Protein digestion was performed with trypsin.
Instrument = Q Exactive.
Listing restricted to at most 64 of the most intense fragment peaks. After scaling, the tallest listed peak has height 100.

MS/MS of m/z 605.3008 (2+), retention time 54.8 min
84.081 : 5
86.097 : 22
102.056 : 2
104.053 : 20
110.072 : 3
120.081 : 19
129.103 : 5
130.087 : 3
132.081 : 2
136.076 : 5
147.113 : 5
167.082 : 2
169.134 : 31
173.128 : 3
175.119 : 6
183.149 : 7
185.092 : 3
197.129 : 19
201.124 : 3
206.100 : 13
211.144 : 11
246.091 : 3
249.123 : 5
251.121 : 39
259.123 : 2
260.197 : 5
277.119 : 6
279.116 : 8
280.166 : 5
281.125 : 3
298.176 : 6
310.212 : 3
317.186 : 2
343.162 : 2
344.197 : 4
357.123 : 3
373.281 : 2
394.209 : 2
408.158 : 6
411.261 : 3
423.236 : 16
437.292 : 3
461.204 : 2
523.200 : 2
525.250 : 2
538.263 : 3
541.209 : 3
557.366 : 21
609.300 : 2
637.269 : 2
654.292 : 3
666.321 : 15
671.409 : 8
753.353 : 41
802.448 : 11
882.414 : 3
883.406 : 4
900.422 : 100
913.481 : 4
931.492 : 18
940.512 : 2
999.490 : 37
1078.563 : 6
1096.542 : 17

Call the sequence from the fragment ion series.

Precursor: m/z 605.3008; charge: 2+; neutral mass: 1208.587 Da.

Starting from water plus a proton (19.018), the y series reads from the C-terminus:
y1 147.113: +128.095 = K
y2 260.197: +113.084 = L/I
y3 373.281: +113.084 = L/I
y5 557.366: +184.085 = a gap that fits P + S (order open)
y6 671.409: +114.043 = N
y7 802.448: +131.039 = M
y8 931.492: +129.044 = E
y9 1078.563: +147.071 = F
The last y ion falls 131.03 short of MH+, which corresponds to M

b ions: N-terminus first, starting mass one proton (1.007):
b2 279.116: +278.109 = a gap that fits D + Y, or F + M (order open)
b3 408.158: +129.042 = E

So far the sequence reads MFEMN[184.085 Da]LLK, with masses in place of the unread parts. Leu and Ile weigh the same, so both are written L.

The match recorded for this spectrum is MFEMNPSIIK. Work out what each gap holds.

- PS: calculated 184.085, observed 184.085
The whole peptide comes to 1208.593 Da, against 1208.587 measured.

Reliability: 90%
Peaks accounted for: 147.113 (y1); 260.197 (y2); 373.281 (y3); 557.366 (y5); 671.409 (y6); 802.448 (y7); 931.492 (y8); 1078.563 (y9); 279.116 (b2); 408.158 (b3); 129.103 (y1-H2O); 130.087 (y1-NH3); 913.481 (y8-H2O); 251.121 (a2); 280.166 (int(PSI-H2O)); 298.176 (int(PSI)); 411.261 (int(PSII)); 84.081 (imm(K-NH3)); 86.097 (imm(L/I)); 102.056 (imm(E)); 104.053 (imm(M)); 120.081 (imm(F))
Likely interfering peptide: IPVFSGADFTR/2 at m/z 605.32, with 175.119 (y1); 211.144 (b2); 310.212 (b3); 423.236 (y3); 538.263 (y4); 609.300 (y5); 666.321 (y6); 753.353 (y7); 900.422 (y8); 999.490 (y9); 1096.542 (y10)